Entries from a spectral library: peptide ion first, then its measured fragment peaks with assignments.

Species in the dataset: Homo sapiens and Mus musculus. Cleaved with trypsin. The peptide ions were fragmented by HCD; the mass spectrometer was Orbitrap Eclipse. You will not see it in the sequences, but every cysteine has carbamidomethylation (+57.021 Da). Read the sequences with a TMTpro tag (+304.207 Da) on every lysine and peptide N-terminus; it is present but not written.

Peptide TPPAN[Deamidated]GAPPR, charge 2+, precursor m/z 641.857
149.582  5; 149.587  5; 149.591  10; 149.596  10; 149.601  14; 149.606  29; 149.611  25; 149.616  10
149.621  11; 149.626  9; 149.631  4; 149.635  5; 175.119  7 "y1"; 181.473  15; 181.480  24; 212.139  4
226.118  6 "GAP internal"; 255.145  4 "y2-NH3"; 305.214  6 "whole tag"; 309.192  7; 352.198  30 "y3-NH3"; 362.236  7; 369.224  18 "y3"; 378.267  8 "a1"
381.177  12 "PPAN[Deamidated] internal"; 406.262  28 "b1"; 481.240  6; 497.283  100 "y5"; 509.236  7 "PPAN[Deamidated]GA internal"; 543.198  36; 598.458  6; 612.309  14 "y6"
683.349  4 "y7"; 786.429  5 "b5"; 877.450  19 "y9"; 1104.543  6; 1121.568  18; 1124.580  5; 1125.580  6; 1127.587  4
P(correct): 99%

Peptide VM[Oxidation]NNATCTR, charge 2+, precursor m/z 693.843
175.119  25 "y1"; 181.471  6; 181.476  100; 181.482  8; 230.170  7; 259.140  15 "y2-NH3"; 305.214  13 "whole tag"; 338.147  6
358.206  9; 376.288  54 "a1"; 404.283  25 "b1"; 419.171  9 "y3-NH3"; 436.197  12 "y3"; 537.244  7 "y4"; 626.324  11; 652.838  6
661.843  89 "p-CH4SO++"; 662.292  12; 705.299  8 "y6-NH3"; 715.406  9 "b4-CH4SO"; 776.332  13; 786.439  7 "b5-CH4SO"; 819.339  8 "y7-NH3"; 833.357  21
836.367  17 "y7"; 848.367  9; 862.344  10; 902.377  8; 919.404  25 "y8-CH4SO"; 975.426  6; 1018.470  6; 1093.516  14 "b7-H2O"
1148.528  8; 1150.538  15; 1161.544  28; 1162.542  45; 1164.553  26; 1165.554  44; 1166.556  55; 1167.561  81
P(correct): 99%

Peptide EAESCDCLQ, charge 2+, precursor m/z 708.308
147.076  60 "y1"; 181.477  8; 185.056  4; 230.170  6; 233.180  6; 243.134  4 "y2-NH3"; 246.127  13; 248.070  11 "SC internal"
260.160  18 "y2"; 272.088  7; 276.065  16 "CD internal"; 305.214  7 "whole tag"; 317.672  6; 338.185  4; 345.086  11 "SCD-H2O internal"; 352.183  7
360.696  5; 361.188  7; 363.097  8 "SCD internal"; 406.262  8 "a1"; 434.257  51 "b1"; 477.299  5 "a2"; 487.284  4 "b2-H2O"; 505.294  56 "b2"
606.342  15 "a3"; 634.337  100 "b3"; 693.373  9 "a4"; 703.358  23 "b4-H2O"; 721.368  45 "b4"; 790.389  5; 853.404  10 "a5"; 863.388  5 "b5-H2O"
881.398  13 "b5"; 978.415  5 "b6-H2O"; 996.425  60 "b6"; 1013.451  4; 1065.447  33; 1128.461  23 "a7"; 1156.455  12 "b7"; 1255.759  6
P(correct): 99%